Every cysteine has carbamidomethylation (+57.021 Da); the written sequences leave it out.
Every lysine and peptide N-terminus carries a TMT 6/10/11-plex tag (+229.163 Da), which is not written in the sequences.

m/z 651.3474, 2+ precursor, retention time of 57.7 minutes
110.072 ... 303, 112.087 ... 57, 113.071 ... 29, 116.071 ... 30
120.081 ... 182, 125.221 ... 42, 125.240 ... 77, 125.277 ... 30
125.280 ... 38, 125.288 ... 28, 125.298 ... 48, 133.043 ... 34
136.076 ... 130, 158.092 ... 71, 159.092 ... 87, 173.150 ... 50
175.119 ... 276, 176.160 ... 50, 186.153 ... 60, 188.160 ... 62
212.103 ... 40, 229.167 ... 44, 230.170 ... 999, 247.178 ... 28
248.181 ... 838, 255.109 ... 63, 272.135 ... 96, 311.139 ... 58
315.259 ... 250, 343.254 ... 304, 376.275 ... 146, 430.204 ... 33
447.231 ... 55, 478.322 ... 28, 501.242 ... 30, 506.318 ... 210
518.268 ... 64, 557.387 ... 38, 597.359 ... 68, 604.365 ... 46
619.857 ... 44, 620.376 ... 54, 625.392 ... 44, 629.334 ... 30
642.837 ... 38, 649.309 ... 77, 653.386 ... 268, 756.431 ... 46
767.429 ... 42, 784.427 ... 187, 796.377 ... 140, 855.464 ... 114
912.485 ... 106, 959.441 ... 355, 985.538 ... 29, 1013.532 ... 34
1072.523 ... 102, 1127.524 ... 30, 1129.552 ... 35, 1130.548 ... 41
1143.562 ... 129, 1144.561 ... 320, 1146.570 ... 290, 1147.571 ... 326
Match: IYFMAGTNR
Probability correct: 0.99
Mods: only the fixed ones
Calculated mass: 1300.6801 Da
Share of listed intensity explained: 53%
Cleavages seen: 8 of 8
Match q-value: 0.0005
From protein: Endoplasmin-like (LOC115550943, A0A8C5C777)
Residues: 571-579
Protein's organism: Gadus morhua
Ions assigned:
whole tag 230.170
y8 959.441
b1 343.254
y1 175.119
b3 653.386
a1 315.259
b2 506.318
b4 784.427
imm. F 120.081
y7 796.377
imm. Y 136.076
b5 855.464
b6 912.485
y2-NH3 272.135
y6 649.309
y1-NH3 158.092
y5 518.268
imm. R-NH3 112.087
y4 447.231
a4 756.431
a3 625.392
p-NH3 2+ 642.837
b7 1013.532
y4-NH3 430.204
y5-NH3 501.242
a7 985.538
a2 478.322

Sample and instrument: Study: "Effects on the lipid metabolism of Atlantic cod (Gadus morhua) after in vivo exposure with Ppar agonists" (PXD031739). The sample comes from Gadus morhua. Sample details: material: liver. The proteins were cleaved with trypsin. Instrument: Q Exactive (fragmentation by HCD).